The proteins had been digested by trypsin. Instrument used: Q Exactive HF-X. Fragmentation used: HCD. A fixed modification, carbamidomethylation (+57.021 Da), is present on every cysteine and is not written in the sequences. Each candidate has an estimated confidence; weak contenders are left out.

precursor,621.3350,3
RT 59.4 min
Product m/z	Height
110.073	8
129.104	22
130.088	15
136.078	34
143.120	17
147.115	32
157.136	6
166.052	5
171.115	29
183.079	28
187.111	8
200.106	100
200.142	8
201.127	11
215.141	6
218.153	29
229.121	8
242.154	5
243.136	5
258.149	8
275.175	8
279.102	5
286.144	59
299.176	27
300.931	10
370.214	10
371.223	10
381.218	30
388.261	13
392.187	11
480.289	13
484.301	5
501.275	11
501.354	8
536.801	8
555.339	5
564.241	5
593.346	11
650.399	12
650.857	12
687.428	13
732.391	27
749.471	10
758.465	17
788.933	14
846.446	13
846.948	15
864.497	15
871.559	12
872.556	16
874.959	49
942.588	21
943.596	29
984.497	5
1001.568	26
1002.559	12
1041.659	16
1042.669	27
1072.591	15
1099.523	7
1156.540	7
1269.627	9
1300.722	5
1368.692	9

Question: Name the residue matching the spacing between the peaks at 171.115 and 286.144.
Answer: A residue mass of 115.027, that of aspartate (D), matches the observed gap of 115.029.

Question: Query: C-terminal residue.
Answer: Lysine (K).

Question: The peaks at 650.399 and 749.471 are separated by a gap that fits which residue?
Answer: The residue mass of valine (V) is 99.068, which matches the gap of 99.072.

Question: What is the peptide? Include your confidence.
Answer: {"IGDLYDLAHDVGIVYAK": "99%"}

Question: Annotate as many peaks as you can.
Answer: 110.07 = imm H, 129.10 = y1-H2O, 130.09 = y1-NH3, 136.08 = imm Y, 143.12 = a2, 147.12 = y1, 171.12 = b2, 200.14 = y2-H2O, 201.13 = y2-NH3, 218.15 = y2, 229.12 = internal DL, 258.15 = a3, 279.10 = internal YD, 286.14 = b3, 381.22 = y3, 392.19 = internal DLY, 480.29 = y4, 536.80 = y10++, 593.35 = y11++, 650.40 = y6, 650.86 = y12++, 732.39 = y13++, 749.47 = y7, 788.93 = y14++, 846.45 = y15++, 846.95 = y15++ 13C, 864.50 = y8, 874.96 = y16++, 1072.59 = y10, 1269.63 = b12
Probably mixed in: AQVALAWLLQK [z=2] - 200.11 = b2, 275.18 = y2, 299.18 = b3, 370.21 = b4, 388.26 = y3, 687.43 = y5, 758.47 = y6, 942.59 = y8, 1041.66 = y9